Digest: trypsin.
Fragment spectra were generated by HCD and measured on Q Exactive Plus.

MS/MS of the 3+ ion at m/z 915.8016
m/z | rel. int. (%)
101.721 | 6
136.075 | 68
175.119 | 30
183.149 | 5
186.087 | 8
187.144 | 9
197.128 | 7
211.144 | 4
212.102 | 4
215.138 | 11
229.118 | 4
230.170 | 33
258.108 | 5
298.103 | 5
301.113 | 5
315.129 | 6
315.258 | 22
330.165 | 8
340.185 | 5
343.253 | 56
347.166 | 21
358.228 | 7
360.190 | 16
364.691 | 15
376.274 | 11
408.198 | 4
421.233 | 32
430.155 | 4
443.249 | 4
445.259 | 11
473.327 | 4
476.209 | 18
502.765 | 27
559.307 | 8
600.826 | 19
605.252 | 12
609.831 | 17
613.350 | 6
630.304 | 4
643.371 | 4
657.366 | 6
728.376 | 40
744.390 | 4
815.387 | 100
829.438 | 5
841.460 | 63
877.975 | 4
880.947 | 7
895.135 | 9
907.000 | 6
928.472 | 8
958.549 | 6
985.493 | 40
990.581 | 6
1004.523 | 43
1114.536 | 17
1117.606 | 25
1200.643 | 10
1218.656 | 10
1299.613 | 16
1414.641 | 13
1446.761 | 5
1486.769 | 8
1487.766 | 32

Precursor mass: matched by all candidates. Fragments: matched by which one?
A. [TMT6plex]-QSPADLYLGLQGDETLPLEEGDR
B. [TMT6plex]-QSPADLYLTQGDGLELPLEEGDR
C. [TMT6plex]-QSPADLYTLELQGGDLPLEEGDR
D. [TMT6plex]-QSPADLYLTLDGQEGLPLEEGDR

D. The b and y ion matches total 14 for A, 15 for B, 14 for C and 20 for D.

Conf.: high, 99%
Peaks accounted for: y7 815.39, imm Y 136.08, b6 841.46, b7 1004.52, b5 728.38, y9 985.49, cleaved tag 230.17, y1 175.12, b8 1117.61, y3 347.17, y4 476.21, y10 1114.54, y12 1299.61, y13 1414.64, y5 605.25, internal LT 215.14, b2 445.26, b9 1218.66, b9-H2O 1200.64, internal LT-CO 187.14, internal TLD 330.17, internal GQ 186.09, b12-NH3 1486.77, y8 928.47, internal LT-H2O 197.13, b1 358.23, internal GQE 315.13, b4 613.35, b11 1446.76, internal LP-CO 183.15, internal PLE 340.19, internal QE 258.11, internal DGQ 301.11, internal LTLD 443.25, internal DL 229.12, y7^2 408.20, internal LP 211.14, internal DGQE 430.16